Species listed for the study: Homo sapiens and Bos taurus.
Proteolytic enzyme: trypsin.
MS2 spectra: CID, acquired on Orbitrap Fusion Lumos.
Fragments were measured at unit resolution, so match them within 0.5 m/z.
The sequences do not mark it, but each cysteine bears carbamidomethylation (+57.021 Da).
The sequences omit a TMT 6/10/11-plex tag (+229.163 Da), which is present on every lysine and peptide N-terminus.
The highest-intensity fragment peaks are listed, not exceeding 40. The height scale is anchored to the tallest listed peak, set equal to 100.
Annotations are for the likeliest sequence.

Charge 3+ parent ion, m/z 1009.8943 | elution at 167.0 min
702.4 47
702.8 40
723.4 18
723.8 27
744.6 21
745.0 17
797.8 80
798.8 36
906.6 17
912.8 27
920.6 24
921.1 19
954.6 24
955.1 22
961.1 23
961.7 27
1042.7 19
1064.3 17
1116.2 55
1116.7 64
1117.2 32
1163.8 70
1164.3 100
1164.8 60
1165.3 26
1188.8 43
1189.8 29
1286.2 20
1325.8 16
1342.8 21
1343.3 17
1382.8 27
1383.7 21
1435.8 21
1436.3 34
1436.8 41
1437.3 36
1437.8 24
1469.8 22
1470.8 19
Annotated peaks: y7 = 797.8; y8 +D = 912.8; y10 +FE = 1188.8; y11 +H = 1325.8; y12 +G = 1382.8; y13 +S = 1469.8; y19++ = 1163.8; b4 = 702.4; b9++ = 723.8; b13++ = 920.6; b16++ +FED = 1116.2; b16+++ = 744.6; y7 isotope = 798.8; y10 isotope = 1189.8; y12 isotope = 1383.7; y13 isotope = 1470.8
Candidate sequences:
1) DIEDSIKGELSGHFEDLLLAIVR, strong, 90%
Modified residues: only the fixed ones | Formula: C130[13C]8H225N31[15N]2O42 | Theoretical neutral mass: 3026.6694 Da | Precursor error: -2.7 ppm | Bonds covered: 8 of 22 | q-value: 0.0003